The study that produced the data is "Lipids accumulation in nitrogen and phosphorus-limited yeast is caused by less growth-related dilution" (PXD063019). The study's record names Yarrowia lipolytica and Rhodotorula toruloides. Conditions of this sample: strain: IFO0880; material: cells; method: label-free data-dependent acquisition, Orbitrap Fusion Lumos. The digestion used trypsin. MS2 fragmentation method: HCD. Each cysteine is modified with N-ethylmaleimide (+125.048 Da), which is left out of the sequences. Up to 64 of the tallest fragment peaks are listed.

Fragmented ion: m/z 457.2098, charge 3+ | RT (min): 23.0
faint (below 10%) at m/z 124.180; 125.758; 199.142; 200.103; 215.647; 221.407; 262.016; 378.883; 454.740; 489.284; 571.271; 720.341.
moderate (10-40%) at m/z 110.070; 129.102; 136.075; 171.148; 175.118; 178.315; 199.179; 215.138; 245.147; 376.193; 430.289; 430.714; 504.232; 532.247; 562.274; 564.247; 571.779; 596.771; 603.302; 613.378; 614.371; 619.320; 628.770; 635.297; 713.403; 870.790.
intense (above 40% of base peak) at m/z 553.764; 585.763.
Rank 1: IENM(+15.99)DFDTGRR (good)
Mods: oxidation on M4
Formula: C55H88N18O21S
Precursor mass error: -1.2 ppm
Matched intensity: 22%
Bond coverage: 5 of 10
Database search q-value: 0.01
What each peak is: 596.771 = y10-CH4SO^2+, 532.247 = y9-CH4SO^2+, 564.247 = y9^2+, 628.770 = y10^2+, 175.118 = y1, 376.193 = y6^2+, 215.138 = a2, 245.147 = y4^2+, 489.284 = y4